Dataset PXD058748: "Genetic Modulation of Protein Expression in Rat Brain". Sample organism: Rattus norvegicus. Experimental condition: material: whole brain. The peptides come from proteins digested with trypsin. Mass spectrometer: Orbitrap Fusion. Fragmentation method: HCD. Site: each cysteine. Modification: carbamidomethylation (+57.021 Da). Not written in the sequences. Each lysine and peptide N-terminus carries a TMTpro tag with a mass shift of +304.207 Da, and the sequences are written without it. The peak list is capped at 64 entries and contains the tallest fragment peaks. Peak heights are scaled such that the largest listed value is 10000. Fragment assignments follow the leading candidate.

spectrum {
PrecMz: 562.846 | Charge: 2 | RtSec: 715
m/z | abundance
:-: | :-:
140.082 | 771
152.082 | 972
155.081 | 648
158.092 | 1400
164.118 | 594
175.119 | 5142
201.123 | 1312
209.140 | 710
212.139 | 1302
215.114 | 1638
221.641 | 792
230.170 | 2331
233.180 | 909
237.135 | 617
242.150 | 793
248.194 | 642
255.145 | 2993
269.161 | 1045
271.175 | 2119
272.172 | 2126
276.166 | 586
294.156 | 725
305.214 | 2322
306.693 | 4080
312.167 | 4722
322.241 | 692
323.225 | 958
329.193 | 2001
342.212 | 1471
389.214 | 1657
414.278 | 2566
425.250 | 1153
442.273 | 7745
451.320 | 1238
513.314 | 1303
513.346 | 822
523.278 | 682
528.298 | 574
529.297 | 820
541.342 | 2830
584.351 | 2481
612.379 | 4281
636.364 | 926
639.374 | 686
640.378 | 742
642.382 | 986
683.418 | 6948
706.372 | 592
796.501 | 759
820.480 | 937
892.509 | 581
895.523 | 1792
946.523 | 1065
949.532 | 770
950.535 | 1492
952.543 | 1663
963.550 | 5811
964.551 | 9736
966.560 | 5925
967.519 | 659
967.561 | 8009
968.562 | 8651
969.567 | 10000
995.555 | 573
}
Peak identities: 175.119 (y1), 272.172 (y2), 329.193 (y3), 221.641 (y4++), 513.314 (y5), 584.351 (y6), 442.273 (b1), 541.342 (b2), 612.379 (b3), 683.418 (b4), 342.212 (b4++), 796.501 (b5), 158.092 (y1-NH3), 255.145 (y2-NH3), 312.167 (y3-NH3), 425.250 (y4-NH3), 414.278 (a1), 513.346 (a2), 242.150 (internal VAA), 305.214 (tag ion)
Peptide candidates:
* HVAAIGPR | firm
Calculated monoisotopic mass: 1123.6787 Da
Share of listed intensity explained: 38%
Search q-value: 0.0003
Neutral mass: 1123.677 Da